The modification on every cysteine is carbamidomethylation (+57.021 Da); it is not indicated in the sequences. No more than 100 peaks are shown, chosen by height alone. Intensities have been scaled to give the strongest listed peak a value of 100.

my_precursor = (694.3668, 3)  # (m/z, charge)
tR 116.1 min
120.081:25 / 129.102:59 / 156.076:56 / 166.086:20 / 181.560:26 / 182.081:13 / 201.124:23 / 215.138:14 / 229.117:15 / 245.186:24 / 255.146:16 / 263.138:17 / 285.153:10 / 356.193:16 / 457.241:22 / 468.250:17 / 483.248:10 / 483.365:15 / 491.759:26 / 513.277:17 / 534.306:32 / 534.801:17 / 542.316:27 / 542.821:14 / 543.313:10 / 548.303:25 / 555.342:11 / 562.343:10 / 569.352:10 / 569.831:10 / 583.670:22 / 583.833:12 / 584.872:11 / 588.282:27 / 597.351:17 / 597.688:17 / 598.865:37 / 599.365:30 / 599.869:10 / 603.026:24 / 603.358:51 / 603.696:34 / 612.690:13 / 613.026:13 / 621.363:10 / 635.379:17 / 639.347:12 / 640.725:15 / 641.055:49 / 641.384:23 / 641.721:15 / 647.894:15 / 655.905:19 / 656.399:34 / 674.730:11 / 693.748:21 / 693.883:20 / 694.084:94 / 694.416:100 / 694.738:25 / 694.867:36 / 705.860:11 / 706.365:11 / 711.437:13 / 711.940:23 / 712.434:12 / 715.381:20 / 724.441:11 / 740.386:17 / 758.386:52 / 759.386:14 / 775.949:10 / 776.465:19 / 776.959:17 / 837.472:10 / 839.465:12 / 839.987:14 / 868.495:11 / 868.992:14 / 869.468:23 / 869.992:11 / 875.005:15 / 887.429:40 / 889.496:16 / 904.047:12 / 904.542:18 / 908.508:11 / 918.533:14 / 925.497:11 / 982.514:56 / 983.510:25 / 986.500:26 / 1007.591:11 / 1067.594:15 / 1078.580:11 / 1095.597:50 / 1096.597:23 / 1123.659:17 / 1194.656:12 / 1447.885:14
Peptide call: AKVIHDNFGIVEGLMTTVH 98%
Mass error: +0.5 ppm
Intensity explained: 26%
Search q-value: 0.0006
From protein: Glyceraldehyde-3-phosphate dehydrogenase (GAPDH, P04406)
Position in protein: 161-179
Peptide ends: one end was not made by the enzyme
Stretches of unproven order: A1-F8, G13-L14
Fragment matches:
b9	982.514
y1	156.076
y7	758.386
b10	1095.597
y8	887.429
y5	588.282
y9	986.500
b9^2	491.759
b10^2	548.303
b9 isotope	983.510
immonium F	120.081
b10 isotope	1096.597
y4	457.241
y7-H2O	740.386
y2	255.146
y3	356.193
y7 isotope	759.386
b11	1194.656
b10-NH3	1078.580
b8	925.497
b9-NH3^2	483.248

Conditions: The sample was sourced from Homo sapiens. enzyme=chymotrypsin. The instrument was Orbitrap Eclipse, and the fragmentation method was HCD.